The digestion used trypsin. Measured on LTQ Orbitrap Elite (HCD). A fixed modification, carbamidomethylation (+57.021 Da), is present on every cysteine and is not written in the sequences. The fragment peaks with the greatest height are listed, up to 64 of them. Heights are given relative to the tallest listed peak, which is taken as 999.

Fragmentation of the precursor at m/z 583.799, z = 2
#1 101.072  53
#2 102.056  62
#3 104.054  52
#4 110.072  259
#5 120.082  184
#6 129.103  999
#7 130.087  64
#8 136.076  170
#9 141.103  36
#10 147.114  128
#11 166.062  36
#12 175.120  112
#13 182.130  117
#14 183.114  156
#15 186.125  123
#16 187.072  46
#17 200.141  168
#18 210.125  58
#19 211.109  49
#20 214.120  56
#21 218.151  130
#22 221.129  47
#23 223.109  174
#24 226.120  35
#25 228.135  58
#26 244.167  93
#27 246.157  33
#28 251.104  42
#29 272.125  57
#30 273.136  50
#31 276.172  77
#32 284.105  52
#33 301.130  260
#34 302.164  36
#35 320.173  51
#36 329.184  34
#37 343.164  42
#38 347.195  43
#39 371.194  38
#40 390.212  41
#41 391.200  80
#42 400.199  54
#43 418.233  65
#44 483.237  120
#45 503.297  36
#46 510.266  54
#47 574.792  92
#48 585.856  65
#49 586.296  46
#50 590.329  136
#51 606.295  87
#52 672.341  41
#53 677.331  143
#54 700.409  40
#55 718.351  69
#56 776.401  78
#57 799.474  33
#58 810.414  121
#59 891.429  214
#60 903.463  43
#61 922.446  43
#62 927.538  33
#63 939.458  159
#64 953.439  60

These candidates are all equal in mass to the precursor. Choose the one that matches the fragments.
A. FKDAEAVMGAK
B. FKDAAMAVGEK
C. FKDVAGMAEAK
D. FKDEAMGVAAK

Answer: C (FKDVAGMAEAK). Count of matched b and y ions: 7 for A, 6 for B, 11 for C and 7 for D.

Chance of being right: 99%
What each peak is: {"E immonium": 102.056, "M immonium": 104.054, "F immonium": 120.082, "y1-18": 129.103, "y1-17": 130.087, "y1": 147.114, "y2-18": 200.141, "y2": 218.151, "internal-VAG": 228.135, "internal-AEA": 272.125, "b2": 276.172, "y3-18": 329.184, "internal-DVAG": 343.164, "y3": 347.195, "b3": 391.200, "y4": 418.233, "y10(2+)": 510.266, "prec-18(2+)": 574.792, "y6": 606.295, "y7": 677.331, "y8": 776.401, "y9": 891.429}